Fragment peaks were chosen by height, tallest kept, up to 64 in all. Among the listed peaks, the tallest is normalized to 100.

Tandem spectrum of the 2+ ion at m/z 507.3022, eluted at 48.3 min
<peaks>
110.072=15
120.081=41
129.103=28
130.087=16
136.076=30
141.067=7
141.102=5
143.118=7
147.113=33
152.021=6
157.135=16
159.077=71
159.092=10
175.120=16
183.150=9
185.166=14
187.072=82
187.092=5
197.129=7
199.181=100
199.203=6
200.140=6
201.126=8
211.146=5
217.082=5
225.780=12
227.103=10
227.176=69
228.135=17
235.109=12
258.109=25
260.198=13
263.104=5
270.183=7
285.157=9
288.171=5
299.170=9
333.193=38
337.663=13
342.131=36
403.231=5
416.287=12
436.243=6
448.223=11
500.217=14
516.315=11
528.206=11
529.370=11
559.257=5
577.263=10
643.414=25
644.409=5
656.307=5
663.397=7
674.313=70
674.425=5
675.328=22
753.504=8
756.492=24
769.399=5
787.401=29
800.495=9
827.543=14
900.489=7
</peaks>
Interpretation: DAALNLGVLK
Assignment confidence: secure, 99%
Next best: none
Calculated monoisotopic mass: 1012.5917 Da | Error: -1.8 ppm | Intensity explained: 33% | Bond coverage: 7 of 9 | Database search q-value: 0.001 | Precursor neutral mass: 1012.590 Da
Annotated peaks: y(1) = 147.113; y(2) = 260.198; y(4) = 416.287; y(5) = 529.370; y(6) = 643.414; y(7) = 756.492; y(8) = 827.543; b(2) = 187.072; b(3) = 258.109; y(1)-H2O = 129.103; y(1)-NH3 = 130.087; a(2) = 159.077; int. LGV = 270.183; int. NLG = 285.157; int. ALN = 299.170
Likely also present: LLLPEDWK, 2+, precursor 507.29. Ions: b(2) = 227.176; y(2) = 333.193; y(3) = 448.223; y(4) = 577.263; y(5) = 674.313; y(6) = 787.401; y(7) = 900.489

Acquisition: enzyme=trypsin. Peptide fragmentation: HCD.